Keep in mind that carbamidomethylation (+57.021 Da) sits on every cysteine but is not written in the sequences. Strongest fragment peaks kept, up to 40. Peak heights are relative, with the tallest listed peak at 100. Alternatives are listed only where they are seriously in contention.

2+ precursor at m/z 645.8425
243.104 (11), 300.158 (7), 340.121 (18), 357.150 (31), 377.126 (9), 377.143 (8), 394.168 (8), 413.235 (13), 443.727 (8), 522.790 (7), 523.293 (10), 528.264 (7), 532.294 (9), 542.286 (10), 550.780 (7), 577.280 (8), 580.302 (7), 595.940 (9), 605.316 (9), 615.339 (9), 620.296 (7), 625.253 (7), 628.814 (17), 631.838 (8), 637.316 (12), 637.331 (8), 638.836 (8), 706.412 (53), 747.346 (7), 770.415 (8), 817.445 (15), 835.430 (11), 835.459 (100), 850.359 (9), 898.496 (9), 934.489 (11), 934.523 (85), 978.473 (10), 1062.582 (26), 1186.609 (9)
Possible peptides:
- NNQVEGLELFK - probable, 90%
Modifications: none | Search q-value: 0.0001 | Protein's organism: Candidatus Lokiarchaeum | Neutral mass: 1289.670 Da
Marked peaks: internal-EGL at 300.158, b3-17 at 340.121, b3 at 357.150, y9-18^2+ at 522.790, y10-17^2+ at 580.302, b6-17 at 625.253, y6 at 706.412, y7-18 at 817.445, y7 at 835.459, y8 at 934.523, y9 at 1062.582

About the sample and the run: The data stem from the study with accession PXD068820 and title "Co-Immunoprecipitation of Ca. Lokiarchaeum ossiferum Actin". The analysed material came from Candidatus Lokiarchaeum ossiferum. Experimental condition: material: formaldehyde-crosslinked cell lysate; treatment: anti-Lokiactin antibody pull-down; extract: immunoprecipitation, on-bead digest. For digestion, trypsin was used. Note that the instrument was timsTOF HT.